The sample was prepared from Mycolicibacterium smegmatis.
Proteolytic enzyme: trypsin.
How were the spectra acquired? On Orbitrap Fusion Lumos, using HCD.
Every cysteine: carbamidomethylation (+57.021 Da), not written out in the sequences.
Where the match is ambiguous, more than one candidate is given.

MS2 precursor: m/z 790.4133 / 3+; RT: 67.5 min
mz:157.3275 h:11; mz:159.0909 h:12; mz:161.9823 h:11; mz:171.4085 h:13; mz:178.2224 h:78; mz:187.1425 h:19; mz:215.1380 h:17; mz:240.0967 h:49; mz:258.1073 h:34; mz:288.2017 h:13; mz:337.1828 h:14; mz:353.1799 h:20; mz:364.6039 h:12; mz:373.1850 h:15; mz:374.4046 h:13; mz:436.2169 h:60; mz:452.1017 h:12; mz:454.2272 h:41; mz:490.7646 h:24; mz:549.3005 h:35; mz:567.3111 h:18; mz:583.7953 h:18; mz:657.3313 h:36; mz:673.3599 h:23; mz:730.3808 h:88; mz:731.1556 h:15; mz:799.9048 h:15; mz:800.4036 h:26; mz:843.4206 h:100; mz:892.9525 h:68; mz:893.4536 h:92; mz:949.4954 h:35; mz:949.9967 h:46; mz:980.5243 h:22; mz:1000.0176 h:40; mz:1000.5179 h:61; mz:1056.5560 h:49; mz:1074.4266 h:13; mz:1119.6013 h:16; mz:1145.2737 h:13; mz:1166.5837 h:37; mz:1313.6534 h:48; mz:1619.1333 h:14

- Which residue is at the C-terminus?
  Residue: arginine (R).

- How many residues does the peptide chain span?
  The peptide is 22 residues long.

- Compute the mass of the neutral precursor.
  2368.218 Da. Working: subtract the proton mass 1.00728 from the m/z, then multiply by 3.

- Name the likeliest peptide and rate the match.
  EQLTLVSWVFGEHLGPVSGSAR
Probability: 0.99

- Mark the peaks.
  843.4206 -> y16^2, 893.4536 -> y17^2 isotope, 730.3808 -> y8, 892.9525 -> y17^2, 1000.5179 -> y19^2 isotope, 240.0967 -> b2-H2O, 1313.6534 -> y13, 949.9967 -> y18^2 isotope, 454.2272 -> b4-H2O, 1000.0176 -> y19^2, 1166.5837 -> y12, 657.3313 -> y13^2, 949.4954 -> y18^2, 258.1073 -> b2, 800.4036 -> y15^2 isotope, 490.7646 -> y10^2, 673.3599 -> y7, 980.5243 -> y10, 353.1799 -> b3-H2O, 187.1425 -> int. LT-CO, 567.3111 -> b5-H2O, 583.7953 -> y12^2, 215.1380 -> int. LT, 799.9048 -> y15^2, 373.1850 -> y4-NH3, 337.1828 -> y7^2, 159.0909 -> Imm-W